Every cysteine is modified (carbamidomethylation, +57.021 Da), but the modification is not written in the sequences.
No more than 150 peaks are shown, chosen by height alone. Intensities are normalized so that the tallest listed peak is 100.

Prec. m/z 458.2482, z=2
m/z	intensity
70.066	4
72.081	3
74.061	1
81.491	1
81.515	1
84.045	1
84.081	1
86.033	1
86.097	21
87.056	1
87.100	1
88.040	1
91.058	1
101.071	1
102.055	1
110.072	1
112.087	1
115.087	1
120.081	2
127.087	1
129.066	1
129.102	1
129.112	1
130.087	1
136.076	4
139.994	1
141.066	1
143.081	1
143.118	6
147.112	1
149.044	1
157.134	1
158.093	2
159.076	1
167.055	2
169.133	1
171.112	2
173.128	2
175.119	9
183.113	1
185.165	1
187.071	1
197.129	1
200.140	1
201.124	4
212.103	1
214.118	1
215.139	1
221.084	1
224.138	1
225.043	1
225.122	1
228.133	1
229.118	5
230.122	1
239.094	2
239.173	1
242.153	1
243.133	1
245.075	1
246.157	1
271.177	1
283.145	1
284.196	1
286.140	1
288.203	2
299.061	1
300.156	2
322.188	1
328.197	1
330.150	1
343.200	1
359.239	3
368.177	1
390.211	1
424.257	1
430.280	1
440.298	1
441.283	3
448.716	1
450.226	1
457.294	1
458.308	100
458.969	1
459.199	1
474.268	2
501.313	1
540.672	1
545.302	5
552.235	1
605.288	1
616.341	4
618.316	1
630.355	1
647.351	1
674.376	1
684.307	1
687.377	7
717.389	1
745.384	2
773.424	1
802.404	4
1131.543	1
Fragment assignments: {"86.097": "imm L/I", "175.119": "y1", "687.377": "y7", "229.118": "b2", "545.302": "y5", "802.404": "y8", "201.124": "a2", "616.341": "y6", "359.239": "y3", "288.203": "y2", "300.156": "b3", "158.093": "y1-NH3", "474.268": "y4", "271.177": "y2-NH3", "159.076": "int DA-CO", "88.040": "imm D", "115.087": "int AA-CO", "87.100": "imm L/I M+1", "187.071": "int DA", "143.081": "int AA", "230.122": "b2 M+1", "112.087": "imm R-NH3", "129.112": "imm R", "214.118": "int AAA"}
Rank 1: LDAAADALR, probability 0.99
Calculated monoisotopic mass: 914.4821 Da; Cleavages seen: 8 of 8; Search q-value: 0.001; Species: Pseudomonas aeruginosa; Observed mass: 914.482 Da; Order not fixed by the main ion series: none

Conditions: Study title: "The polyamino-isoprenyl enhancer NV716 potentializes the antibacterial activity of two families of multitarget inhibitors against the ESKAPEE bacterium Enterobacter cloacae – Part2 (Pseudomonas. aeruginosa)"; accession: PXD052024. This one is from Pseudomonas aeruginosa BWHPSA046. Experimental condition: strain: PAO1; material: total cell lysate; extract: streptavidin enrichment of desthiobiotin-clicked proteins. Proteins were digested with trypsin. The experiment used Q Exactive Plus as its mass spectrometer. Charge deconvolution was applied to those fragments whose charge was readable.